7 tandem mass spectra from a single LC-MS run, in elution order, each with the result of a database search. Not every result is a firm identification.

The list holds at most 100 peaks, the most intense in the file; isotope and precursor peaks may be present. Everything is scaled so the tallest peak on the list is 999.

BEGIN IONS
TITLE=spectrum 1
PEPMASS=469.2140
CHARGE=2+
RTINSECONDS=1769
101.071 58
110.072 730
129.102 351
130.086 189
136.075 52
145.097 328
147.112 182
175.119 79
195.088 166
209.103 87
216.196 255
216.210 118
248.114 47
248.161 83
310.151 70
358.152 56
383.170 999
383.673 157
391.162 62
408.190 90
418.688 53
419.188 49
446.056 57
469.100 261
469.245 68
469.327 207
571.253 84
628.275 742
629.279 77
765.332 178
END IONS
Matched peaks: y(1)+ = 147.112, y(2)+ = 248.161, y(3)+ = 408.190, y(4)+ = 571.253, y(5)+ = 628.275, y(6)+ = 765.332, y(6)++ = 383.170, y(7)++ = 418.688, b(3)+ = 310.151, y(1)-H2O+ = 129.102, y(1)-NH3+ = 130.086, y(3)-NH3+ = 391.162, a(2)+ = 145.097, HG internal = 195.088, AH internal = 209.103, HGY internal = 358.152, H immonium = 110.072, Y immonium = 136.075, y(6)++ isotope = 383.673, y(7)++ isotope = 419.188, y(5)+ isotope = 629.279
Likeliest peptide: TAHGYC[+57.0215]TK
ID confidence: confident
Alternatives: -
Theoretical neutral mass: 936.4124 Da | Backbone bonds with an ion: 7 of 7 | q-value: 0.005 | Order not shown by the fragments: none

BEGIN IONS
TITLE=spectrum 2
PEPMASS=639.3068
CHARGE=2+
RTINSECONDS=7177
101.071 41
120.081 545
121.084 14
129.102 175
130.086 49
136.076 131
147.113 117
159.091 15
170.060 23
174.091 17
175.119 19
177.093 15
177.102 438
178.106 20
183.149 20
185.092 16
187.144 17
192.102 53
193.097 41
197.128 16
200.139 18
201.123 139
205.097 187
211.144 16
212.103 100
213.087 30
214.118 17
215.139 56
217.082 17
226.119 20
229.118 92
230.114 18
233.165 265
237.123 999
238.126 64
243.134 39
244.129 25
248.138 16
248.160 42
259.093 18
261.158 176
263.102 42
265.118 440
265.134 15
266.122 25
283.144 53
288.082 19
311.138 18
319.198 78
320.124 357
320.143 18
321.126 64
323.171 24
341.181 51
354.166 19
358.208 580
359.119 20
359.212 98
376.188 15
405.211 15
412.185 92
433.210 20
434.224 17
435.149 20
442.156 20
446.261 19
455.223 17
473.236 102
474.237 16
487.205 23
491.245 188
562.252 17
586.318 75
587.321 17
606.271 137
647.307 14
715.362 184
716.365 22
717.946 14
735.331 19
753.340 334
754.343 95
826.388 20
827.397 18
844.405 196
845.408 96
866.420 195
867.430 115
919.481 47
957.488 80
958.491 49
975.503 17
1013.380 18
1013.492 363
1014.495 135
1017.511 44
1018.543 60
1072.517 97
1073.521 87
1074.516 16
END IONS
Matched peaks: y(1)+ = 147.113, y(2)+ = 261.158, y(3)+ = 358.208, y(4)+ = 473.236, y(5)+ = 586.318, y(6)+ = 715.362, y(7)+ = 844.405, y(8)+ = 957.488, y(9)+ = 1072.517, b(2)+ = 205.097, b(3)+ = 320.124, b(4)+ = 433.210, b(5)+ = 562.252, y(1)-H2O+ = 129.102, y(1)-NH3+ = 130.086, y(2)-NH3+ = 244.129, y(3)-NH3+ = 341.181, y(4)-H2O+ = 455.223, y(7)-H2O+ = 826.388, a(2)+ = 177.102, a(4)+ = 405.211, FDI internal = 376.188, DIEE internal = 487.205, F immonium = 120.081, F immonium isotope = 121.084, a(2)+ isotope = 178.106, b(3)+ isotope = 321.126, y(3)+ isotope = 359.212, y(4)+ isotope = 474.237, y(5)+ isotope = 587.321, y(6)+ isotope = 716.365, y(7)-H2O+ isotope = 827.397, y(7)+ isotope = 845.408, y(8)+ isotope = 958.491, y(9)+ isotope = 1073.521, y(9)+ 2nd isotope = 1074.516
Likeliest peptide: GFDIEELDPNK isolated at M+1
ID confidence: confident
Alternatives: -
Theoretical neutral mass: 1275.5983 Da | Backbone bonds with an ion: 9 of 10 | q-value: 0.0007 | Order not shown by the fragments: G1-F2

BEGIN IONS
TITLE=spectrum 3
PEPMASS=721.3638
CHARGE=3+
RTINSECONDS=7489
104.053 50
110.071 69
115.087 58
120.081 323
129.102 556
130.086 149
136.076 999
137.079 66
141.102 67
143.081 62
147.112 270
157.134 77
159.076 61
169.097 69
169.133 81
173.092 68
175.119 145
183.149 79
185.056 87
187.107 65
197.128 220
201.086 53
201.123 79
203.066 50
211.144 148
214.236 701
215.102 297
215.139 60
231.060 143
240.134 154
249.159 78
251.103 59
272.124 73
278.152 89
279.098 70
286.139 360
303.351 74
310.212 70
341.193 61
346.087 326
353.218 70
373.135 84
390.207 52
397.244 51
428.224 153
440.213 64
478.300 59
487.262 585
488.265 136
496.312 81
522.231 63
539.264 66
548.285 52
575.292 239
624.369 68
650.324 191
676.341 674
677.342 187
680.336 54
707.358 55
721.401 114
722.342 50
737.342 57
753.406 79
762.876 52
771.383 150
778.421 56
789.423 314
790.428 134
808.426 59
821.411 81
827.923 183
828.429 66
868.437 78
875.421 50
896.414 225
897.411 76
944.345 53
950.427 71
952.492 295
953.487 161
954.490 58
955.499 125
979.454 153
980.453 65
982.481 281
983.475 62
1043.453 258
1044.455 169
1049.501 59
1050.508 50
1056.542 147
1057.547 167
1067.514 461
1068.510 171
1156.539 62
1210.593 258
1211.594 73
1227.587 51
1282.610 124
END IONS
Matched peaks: y(1)+ = 147.112, y(3)+ = 341.193, y(4)+ = 428.224, y(5)+ = 575.292, y(6)+ = 676.341, y(7)+ = 789.423, y(8)+ = 952.492, y(9)+ = 1067.514, b(2)+ = 211.144, b(3)+ = 310.212, b(4)+ = 397.244, b(5)+ = 496.312, b(6)+ = 624.369, b(7)+ = 753.406, b(8)+ = 868.437, b(9)+ = 982.481, b(11)+ = 1210.593, y(1)-H2O+ = 129.102, y(1)-NH3+ = 130.086, y(9)-H2O+ = 1049.501, b(5)-H2O+ = 478.300, a(2)+ = 183.149, a(9)+ = 954.490, QEN[+0.9840] internal = 373.135, H immonium = 110.071, F immonium = 120.081, Y immonium = 136.076, Y immonium isotope = 137.079, y(6)+ isotope = 677.342, y(7)+ isotope = 790.428, y(8)+ isotope = 953.487, y(9)-H2O+ isotope = 1050.508, y(9)+ isotope = 1068.510, b(11)+ isotope = 1211.594
Likeliest peptide: LPVSVQEN[+0.9840]NIDYLTFSGHK
ID confidence: leaning
Alternatives: LPVSVQENN[+0.9840]IDYLTFSGHK [doubtful]

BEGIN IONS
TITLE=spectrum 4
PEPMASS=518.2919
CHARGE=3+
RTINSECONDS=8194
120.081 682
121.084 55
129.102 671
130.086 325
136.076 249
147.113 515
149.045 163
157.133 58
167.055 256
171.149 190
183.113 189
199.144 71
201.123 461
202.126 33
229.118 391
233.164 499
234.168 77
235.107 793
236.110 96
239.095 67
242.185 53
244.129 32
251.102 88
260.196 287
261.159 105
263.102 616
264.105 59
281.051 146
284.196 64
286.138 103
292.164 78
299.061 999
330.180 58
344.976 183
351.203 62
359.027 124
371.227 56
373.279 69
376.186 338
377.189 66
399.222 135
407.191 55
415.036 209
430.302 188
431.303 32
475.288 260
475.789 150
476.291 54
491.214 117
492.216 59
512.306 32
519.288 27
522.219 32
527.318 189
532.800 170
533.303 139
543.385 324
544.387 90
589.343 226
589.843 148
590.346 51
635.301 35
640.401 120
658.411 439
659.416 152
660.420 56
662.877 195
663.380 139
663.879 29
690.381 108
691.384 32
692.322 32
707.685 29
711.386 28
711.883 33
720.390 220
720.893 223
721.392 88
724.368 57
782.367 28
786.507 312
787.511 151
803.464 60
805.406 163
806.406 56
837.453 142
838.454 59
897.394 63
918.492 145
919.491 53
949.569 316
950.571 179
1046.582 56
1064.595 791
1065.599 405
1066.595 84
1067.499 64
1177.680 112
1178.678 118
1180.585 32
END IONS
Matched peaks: none made
Likeliest peptide: unidentified

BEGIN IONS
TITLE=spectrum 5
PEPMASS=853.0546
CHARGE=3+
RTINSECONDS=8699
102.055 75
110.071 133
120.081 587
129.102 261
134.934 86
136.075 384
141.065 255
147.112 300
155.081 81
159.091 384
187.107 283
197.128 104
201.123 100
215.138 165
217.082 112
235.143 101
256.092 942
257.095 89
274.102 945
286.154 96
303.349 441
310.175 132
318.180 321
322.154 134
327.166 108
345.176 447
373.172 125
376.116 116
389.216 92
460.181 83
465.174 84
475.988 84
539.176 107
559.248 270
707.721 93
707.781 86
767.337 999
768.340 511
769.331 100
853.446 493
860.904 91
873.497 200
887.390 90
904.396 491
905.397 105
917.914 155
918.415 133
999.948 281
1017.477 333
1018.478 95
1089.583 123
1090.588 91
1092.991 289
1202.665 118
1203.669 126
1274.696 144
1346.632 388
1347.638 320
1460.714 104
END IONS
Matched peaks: y(1)+ = 147.112, y(2)+ = 310.175, y(6)+ = 767.337, y(7)+ = 904.396, y(8)+ = 1017.477, y(11)+ = 1346.632, y(15)++ = 917.914, b(3)+ = 274.102, b(4)+ = 373.172, b(5)+ = 559.248, y(1)-H2O+ = 129.102, b(2)-H2O+ = 141.065, b(3)-H2O+ = 256.092, a(4)+ = 345.176, IS internal = 201.123, TD internal = 217.082, VW internal = 286.154, DME internal = 376.116, WYD internal = 465.174, YDME internal = 539.176, E immonium = 102.055, H immonium = 110.071, Y immonium = 136.075, W immonium = 159.091, b(3)-H2O+ isotope = 257.095, y(6)+ isotope = 768.340, y(7)+ isotope = 905.397, y(15)++ isotope = 918.415, y(8)+ isotope = 1018.478, y(11)+ isotope = 1347.638
Likeliest peptide: GTDVWYDMEISELLHPEC[+57.0215]AYK isolated at M+1
ID confidence: confident
Alternatives: -
Theoretical neutral mass: 2555.1349 Da | Backbone bonds with an ion: 10 of 20 | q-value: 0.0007 | Order not shown by the fragments: G1-D3, D7-I10, S11-L13, P16-A19

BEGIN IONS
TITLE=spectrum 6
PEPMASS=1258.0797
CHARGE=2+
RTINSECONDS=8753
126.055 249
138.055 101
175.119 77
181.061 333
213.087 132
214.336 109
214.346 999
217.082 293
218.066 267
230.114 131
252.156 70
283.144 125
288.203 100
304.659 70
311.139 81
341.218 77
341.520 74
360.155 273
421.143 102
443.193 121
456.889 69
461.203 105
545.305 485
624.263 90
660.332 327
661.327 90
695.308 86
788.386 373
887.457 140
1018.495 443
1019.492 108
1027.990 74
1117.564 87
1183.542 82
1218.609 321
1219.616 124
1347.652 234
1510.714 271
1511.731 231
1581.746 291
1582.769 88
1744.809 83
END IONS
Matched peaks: y(1)+ = 175.119, y(2)+ = 288.203, y(5)+ = 545.305, y(6)+ = 660.332, y(7)+ = 788.386, y(8)+ = 887.457, y(9)+ = 1018.495, y(10)+ = 1117.564, y(11)+ = 1218.609, y(12)+ = 1347.652, y(13)+ = 1510.714, y(14)+ = 1581.746, y(15)+ = 1744.809, b(2)+ = 311.139, a(2)+ = 283.144, PD internal = 213.087, FPD internal = 360.155, PDFT internal = 461.203, PDFTY internal = 624.263, y(9)+ isotope = 1019.492, y(11)+ isotope = 1219.616
Likeliest peptide: YFPDFTYAYETVMVQN[+0.9840]GAELR
ID confidence: confident
Alternatives: -
Theoretical neutral mass: 2514.1413 Da | Backbone bonds with an ion: 14 of 20 | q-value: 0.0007 | Order not shown by the fragments: Y1-F2, P3-T6, G17-E19

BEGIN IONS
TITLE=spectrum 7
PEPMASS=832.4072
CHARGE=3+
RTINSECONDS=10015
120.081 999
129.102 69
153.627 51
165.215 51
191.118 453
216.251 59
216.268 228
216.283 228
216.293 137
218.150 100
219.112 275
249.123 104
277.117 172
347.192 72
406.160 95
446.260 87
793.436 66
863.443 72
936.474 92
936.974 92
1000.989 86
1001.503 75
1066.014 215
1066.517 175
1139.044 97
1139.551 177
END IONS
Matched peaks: none made
Likeliest peptide: unknown

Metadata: Proteins extracted in Laemmli buffer with DTT, sonication, 95 °C, then urea; SDS-PAGE in-gel tryptic digest; label-free nanoLC-MS/MS on C18 with Q Exactive HF, data-dependent top-20 HCD; X!Tandem search against metagenomes. Enzyme: trypsin.